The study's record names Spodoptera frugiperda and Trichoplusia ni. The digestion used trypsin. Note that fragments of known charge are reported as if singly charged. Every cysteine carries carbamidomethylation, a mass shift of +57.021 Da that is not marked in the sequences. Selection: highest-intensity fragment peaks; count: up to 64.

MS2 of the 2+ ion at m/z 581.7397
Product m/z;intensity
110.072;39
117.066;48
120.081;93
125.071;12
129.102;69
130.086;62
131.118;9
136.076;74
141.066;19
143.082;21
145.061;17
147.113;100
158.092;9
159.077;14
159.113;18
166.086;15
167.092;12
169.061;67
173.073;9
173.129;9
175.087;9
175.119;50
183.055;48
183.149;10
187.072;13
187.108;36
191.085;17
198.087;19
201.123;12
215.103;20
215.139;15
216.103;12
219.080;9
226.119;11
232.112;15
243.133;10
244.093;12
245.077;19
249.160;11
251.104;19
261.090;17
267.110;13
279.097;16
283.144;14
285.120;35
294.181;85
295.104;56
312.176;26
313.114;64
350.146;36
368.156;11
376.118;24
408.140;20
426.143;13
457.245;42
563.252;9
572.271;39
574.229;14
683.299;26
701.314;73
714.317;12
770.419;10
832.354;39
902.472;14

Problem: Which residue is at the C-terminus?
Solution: Lysine [K].

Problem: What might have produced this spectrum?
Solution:
- EGGSMEDYFK - 0.99

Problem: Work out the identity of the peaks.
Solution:
147.113: y1
120.081: F immonium
294.181: y2
136.076: Y immonium
701.314: y5
129.102: y1-H2O
169.061: b2-H2O
313.114: b4-H2O
130.086: y1-NH3
117.066: int. GS-CO
457.245: y3
832.354: y6
572.271: y4
683.299: y5-H2O
376.118: int. MED
408.140: int. EDY
251.104: int. DY-CO
245.077: int. ED
191.085: int. SM-CO
145.061: int. GS
261.090: int. ME
279.097: int. DY
159.077: a2
187.072: b2
244.093: b3
219.080: int. SM